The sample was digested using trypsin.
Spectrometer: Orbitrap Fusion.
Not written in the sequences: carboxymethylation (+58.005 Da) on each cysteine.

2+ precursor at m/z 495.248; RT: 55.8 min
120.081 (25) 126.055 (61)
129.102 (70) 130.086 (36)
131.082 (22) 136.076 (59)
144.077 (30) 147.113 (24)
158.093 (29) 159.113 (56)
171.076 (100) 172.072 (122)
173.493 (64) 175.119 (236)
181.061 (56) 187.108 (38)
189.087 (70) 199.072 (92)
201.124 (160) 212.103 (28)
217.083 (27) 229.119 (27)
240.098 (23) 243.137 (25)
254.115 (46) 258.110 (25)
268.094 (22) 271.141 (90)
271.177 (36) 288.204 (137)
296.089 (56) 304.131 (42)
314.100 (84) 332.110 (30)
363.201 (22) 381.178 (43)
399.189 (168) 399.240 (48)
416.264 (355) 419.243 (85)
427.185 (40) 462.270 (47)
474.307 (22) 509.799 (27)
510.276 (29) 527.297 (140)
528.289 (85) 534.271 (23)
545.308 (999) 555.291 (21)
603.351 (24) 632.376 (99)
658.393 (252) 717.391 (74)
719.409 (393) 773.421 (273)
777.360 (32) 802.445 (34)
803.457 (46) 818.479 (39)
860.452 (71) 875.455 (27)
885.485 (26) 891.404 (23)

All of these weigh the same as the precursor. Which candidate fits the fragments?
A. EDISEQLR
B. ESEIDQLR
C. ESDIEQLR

Answer: C
Matched b and y ions: 5 for A, 6 for B and 9 for C.

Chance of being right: 0.99
Ion assignments:
- y1-NH3, 158.093
- y1, 175.119
- a2, 189.087
- b2-H2O, 199.072
- int(DI-CO), 201.124
- b2, 217.083
- int(DI), 229.119
- int(EQ-H2O), 240.098
- int(IE), 243.137
- int(EQ), 258.110
- y2-NH3, 271.177
- y2, 288.204
- b3-H2O, 314.100
- b3, 332.110
- y3-NH3, 399.240
- y3, 416.264
- b4-H2O, 427.185
- y4-H2O, 527.297
- y4, 545.308
- y5, 658.393
- y6, 773.421
- y7, 860.452